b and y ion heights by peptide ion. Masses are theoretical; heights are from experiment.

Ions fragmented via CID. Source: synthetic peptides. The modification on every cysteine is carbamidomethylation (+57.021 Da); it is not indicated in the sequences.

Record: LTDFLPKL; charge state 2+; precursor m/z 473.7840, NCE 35
215.14: 0.33 <b2>
260.20: 0.15 <y2>
330.17: 0.12 <b3>
357.25: 0.61 <y3>
366.72: 0.02 <y6++>
408.24: 0.54 <b7++>
417.24: 0.27 <y7++>
477.23: 0.01 <b4>
590.32: 0.31 <b5>
617.40: 0.23 <y5>
687.37: 0.06 <b6>
732.43: 1.00 <y6>
815.47: 0.20 <b7>
833.48: 0.15 <y7>

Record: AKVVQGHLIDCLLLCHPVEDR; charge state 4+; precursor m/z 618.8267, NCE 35
175.12: 0.01 <y1>
199.64: 0.02 <b4++>
200.14: 0.06 <b2>
290.15: 0.08 <y2>
299.21: 0.05 <b3>
308.16: 0.04 <y5++>
342.50: 0.02 <y8+++>
360.71: 0.03 <b7++>
376.69: 0.03 <y6++>
398.28: 0.02 <b4>
417.25: 0.07 <b8++>
417.89: 0.02 <y10+++>
419.19: 0.02 <y3>
445.58: 0.02 <b12+++>
456.70: 0.05 <y7++>
471.23: 0.02 <y11+++>
473.80: 0.06 <b9++>
483.27: 0.02 <b13+++>
509.57: 0.03 <y12+++>
513.25: 0.07 <y8++>
518.26: 0.04 <y4>
520.97: 0.02 <b14+++>
526.33: 0.05 <b5>
531.31: 0.10 <b10++>
547.27: 0.04 <y13+++>
569.79: 0.11 <y9++>
574.31: 0.05 <b15+++>
583.36: 0.07 <b6>
584.96: 0.05 <y14+++>
611.32: 0.15 <b11++>
615.31: 0.01 <y5>
626.33: 0.02 <y10++>
630.65: 0.03 <y15+++>
649.66: 0.07 <y16+++>
652.35: 0.04 <b17+++>
667.87: 0.10 <b12++>
685.37: 0.04 <b18+++>
692.34: 0.15 <y17+++>
706.34: 0.17 <y11++>
720.42: 0.09 <b7>
724.41: 0.10 <b13++>
725.37: 0.34 <y18+++>
728.39: 0.10 <b19+++>
752.37: 0.11 <y6>
758.39: 1.00 <y19+++>
763.86: 0.35 <y12++>
766.73: 0.07 <b20+++>
780.95: 0.07 <b14++>
801.09: 0.02 <y20+++>
820.40: 0.23 <y13++>
833.50: 0.04 <b8>
860.97: 0.03 <b15++>
876.94: 0.09 <y14++>
912.40: 0.06 <y7>
929.49: 0.02 <b16++>
945.47: 0.02 <y15++>
946.58: 0.02 <b9>
973.98: 0.03 <y16++>
978.02: 0.01 <b17++>
1025.48: 0.04 <y8>
1027.56: 0.02 <b18++>
1092.08: 0.01 <b19++>

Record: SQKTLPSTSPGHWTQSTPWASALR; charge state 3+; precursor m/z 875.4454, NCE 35
344.19: 0.02 <b3>
445.24: 0.02 <b4>
446.27: 0.02 <y4>
517.31: 0.02 <y5>
558.32: 0.12 <b5>
611.31: 0.03 <b12++>
655.38: 0.01 <b6>
702.36: 0.02 <y12++>
703.39: 0.02 <y6>
704.35: 0.06 <b13++>
742.41: 0.02 <b7>
754.88: 0.13 <b14++>
770.89: 0.07 <y13++>
799.40: 0.03 <y14++>
800.44: 0.21 <y7>
818.91: 0.06 <b15++>
843.46: 0.07 <b8>
847.92: 0.20 <y15++>
862.42: 0.03 <b16++>
891.44: 0.04 <y16++>
901.49: 0.04 <y8>
912.95: 0.04 <b17++>
930.49: 0.03 <b9>
941.96: 0.01 <y17++>
985.48: 0.04 <y18++>
988.52: 0.09 <y9>
1034.01: 1.00 <y19++>
1084.56: 0.01 <b11>
1090.55: 0.19 <y20++>
1116.58: 0.06 <y10>
1133.55: 0.03 <b21++>
1141.07: 0.29 <y21++>
1169.07: 0.01 <b22++>
1205.12: 0.13 <y22++>
1217.63: 0.10 <y11>
1221.62: 0.02 <b12>
1225.61: 0.02 <b23++>
1403.71: 0.04 <y12>

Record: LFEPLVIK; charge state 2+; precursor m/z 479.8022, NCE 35
260.20: 0.04 <y2>
261.16: 0.37 <b2>
390.20: 0.12 <b3>
423.26: 0.03 <y7++>
569.40: 0.33 <y5>
698.44: 1.00 <y6>
699.41: 0.35 <b6>
812.49: 0.02 <b7>
845.51: 0.09 <y7>

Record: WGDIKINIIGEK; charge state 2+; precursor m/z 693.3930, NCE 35
244.11: 0.02 <b2>
276.16: 0.02 <y2>
333.18: 0.29 <y3>
337.20: 0.01 <y6++>
359.14: 0.48 <b3>
414.22: 0.01 <b7++>
446.26: 0.24 <y4>
457.79: 0.09 <y8++>
470.77: 0.04 <b8++>
472.22: 0.17 <b4>
514.33: 0.24 <y9++>
527.31: 0.04 <b9++>
555.82: 0.04 <b10++>
559.34: 0.11 <y5>
571.84: 0.33 <y10++>
600.31: 0.26 <b5>
620.34: 0.04 <b11++>
673.39: 0.54 <y6>
713.40: 0.17 <b6>
786.47: 1.00 <y7>
827.44: 0.07 <b7>
914.57: 0.90 <y8>
940.53: 0.17 <b8>
1027.65: 0.43 <y9>
1053.61: 0.28 <b9>
1110.63: 0.06 <b10>
1142.68: 0.07 <y10>
1199.70: 0.07 <y11>
1239.67: 0.16 <b11>

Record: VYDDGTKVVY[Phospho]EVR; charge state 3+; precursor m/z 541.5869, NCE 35
263.14: 0.07 <b2>
274.19: 0.02 <y2>
373.17: 0.04 <y5++>
378.17: 0.02 <b3>
422.70: 0.03 <y6++>
439.72: 0.01 <b8++>
486.75: 0.01 <y7++>
493.19: 0.02 <b4>
565.78: 0.06 <y9++>
623.30: 0.10 <y10++>
646.26: 0.04 <y4>
680.81: 1.00 <y11++>
745.33: 0.02 <y5>
762.34: 0.19 <y12++>
779.36: 0.01 <b7>
878.43: 0.02 <b8>

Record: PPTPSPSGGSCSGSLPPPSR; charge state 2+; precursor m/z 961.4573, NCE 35
296.16: 0.06 <b3>
359.20: 0.05 <y3>
456.26: 0.18 <y4>
480.25: 0.07 <b5>
553.31: 1.00 <y5>
601.29: 0.03 <y12++>
664.33: 0.01 <b7>
666.39: 0.10 <y6>
673.31: 0.02 <y14++>
721.84: 0.33 <y15++>
753.43: 0.04 <y7>
765.35: 0.08 <y16++>
778.37: 0.02 <b9>
810.45: 0.08 <y8>
813.88: 0.56 <y17++>
864.40: 0.24 <y18++>
865.41: 0.08 <b10>
897.48: 0.31 <y9>
912.93: 0.16 <y19++>
1025.44: 0.01 <b11>
1057.51: 0.07 <y10>
1112.47: 0.02 <b12>
1144.54: 0.06 <y11>
1201.56: 0.08 <y12>
1256.52: 0.03 <b14>
1258.58: 0.12 <y13>
1345.62: 0.05 <y14>
1369.61: 0.29 <b15>
1442.67: 0.30 <y15>
1466.66: 0.05 <b16>
1529.70: 0.06 <y16>
1626.75: 0.40 <y17>
1727.80: 0.08 <y18>
1747.80: 0.04 <b19>
1824.85: 0.02 <y19>

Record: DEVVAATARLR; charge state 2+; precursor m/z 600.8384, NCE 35
175.12: 0.06 <y1>
245.08: 0.23 <b2>
288.20: 0.06 <y2>
308.70: 0.01 <y5++>
344.15: 0.24 <b3>
379.74: 0.09 <y7++>
429.27: 0.13 <y8++>
443.21: 0.09 <b4>
444.30: 0.09 <y3>
457.24: 0.04 <b9++>
478.80: 0.61 <y9++>
513.78: 0.04 <b10++>
514.25: 0.05 <b5>
515.34: 0.06 <y4>
543.32: 1.00 <y10++>
585.29: 0.05 <b6>
616.39: 0.09 <y5>
686.34: 0.03 <b7>
687.43: 0.14 <y6>
757.37: 0.02 <b8>
758.46: 0.18 <y7>
857.53: 0.08 <y8>
913.47: 0.09 <b9>
956.60: 0.02 <y9>
1026.56: 0.14 <b10>

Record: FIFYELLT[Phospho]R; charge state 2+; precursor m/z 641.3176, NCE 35
261.16: 0.34 <b2>
356.13: 0.10 <y2>
408.23: 0.18 <b3>
437.71: 0.02 <y6++>
469.22: 0.12 <y3>
511.24: 0.23 <y7++>
567.78: 0.02 <y8++>
571.29: 0.13 <b4>
582.30: 0.30 <y4>
700.33: 0.12 <b5>
711.34: 0.15 <y5>
813.42: 0.09 <b6>
874.41: 0.34 <y6>
926.50: 0.12 <b7>
1021.48: 1.00 <y7>
1107.52: 0.02 <b8>
1134.56: 0.02 <y8>

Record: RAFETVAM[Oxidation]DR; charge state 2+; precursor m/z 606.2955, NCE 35
504.26: 0.67 <b4>
708.33: 0.33 <y6>
775.41: 0.33 <b7>
1037.47: 1.00 <b9>

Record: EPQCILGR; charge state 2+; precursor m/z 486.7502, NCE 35
175.12: 0.04 <y1>
232.14: 1.00 <y2>
345.22: 0.69 <y3>
373.70: 0.17 <y6++>
458.31: 0.19 <y4>
618.34: 0.18 <y5>
746.40: 0.02 <y6>

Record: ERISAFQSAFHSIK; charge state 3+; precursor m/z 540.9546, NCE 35
242.65: 0.05 <y4++>
243.64: 0.02 <b4++>
260.20: 0.03 <y2>
286.15: 0.05 <b2>
316.18: 0.10 <y5++>
347.23: 0.22 <y3>
351.70: 0.14 <y6++>
352.69: 0.16 <b6++>
395.22: 0.24 <y7++>
399.24: 0.03 <b3>
416.72: 0.24 <b7++>
459.25: 0.14 <y8++>
460.24: 0.18 <b8++>
484.29: 0.29 <y4>
486.27: 0.19 <b4>
495.75: 0.07 <b9++>
532.78: 0.29 <y9++>
557.30: 0.52 <b5>
568.30: 0.02 <y10++>
569.29: 0.02 <b10++>
611.81: 0.03 <y11++>
631.36: 0.65 <y5>
637.82: 0.27 <b11++>
668.36: 0.07 <y12++>
681.33: 0.29 <b12++>
702.39: 0.47 <y6>
704.37: 0.64 <b6>
737.88: 0.26 <b13++>
746.41: 0.03 <y13++>
789.43: 1.00 <y7>
832.43: 0.16 <b7>
917.48: 0.08 <y8>
919.46: 0.05 <b8>
990.50: 0.04 <b9>
1137.57: 0.03 <b10>

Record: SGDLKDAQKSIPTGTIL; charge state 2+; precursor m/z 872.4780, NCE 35
260.09: 0.05 <b3>
373.17: 0.07 <b4>
408.20: 0.02 <b8++>
472.25: 0.02 <b9++>
501.27: 0.05 <b5>
504.30: 0.02 <y5>
572.30: 0.02 <b11++>
601.36: 1.00 <y6>
616.29: 0.11 <b6>
622.35: 0.02 <y12++>
671.35: 0.07 <b13++>
686.40: 0.11 <y13++>
687.33: 0.15 <b7>
699.86: 0.05 <b14++>
714.44: 0.10 <y7>
742.94: 0.26 <y14++>
750.39: 0.23 <b15++>
800.45: 0.07 <y15++>
801.47: 0.07 <y8>
815.39: 0.18 <b8>
929.57: 0.13 <y9>
943.48: 0.16 <b9>
1030.52: 0.07 <b10>
1057.63: 0.05 <y10>
1128.66: 0.13 <y11>
1143.60: 0.79 <b11>
1240.65: 0.03 <b12>
1243.69: 0.10 <y12>

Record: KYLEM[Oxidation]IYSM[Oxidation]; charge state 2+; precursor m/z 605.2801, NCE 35
253.09: 0.48 <y2>
292.17: 0.02 <b2>
341.17: 0.02 <b5++>
397.71: 0.08 <b6++>
405.25: 0.12 <b3>
416.15: 0.53 <y3>
479.24: 0.02 <b7++>
522.76: 0.06 <b8++>
529.23: 0.18 <y4>
534.29: 0.14 <b4>
676.27: 0.14 <y5>
681.33: 0.17 <b5>
794.41: 0.70 <b6>
805.31: 0.12 <y6>
918.39: 0.04 <y7>
957.48: 1.00 <b7>
1044.51: 0.37 <b8>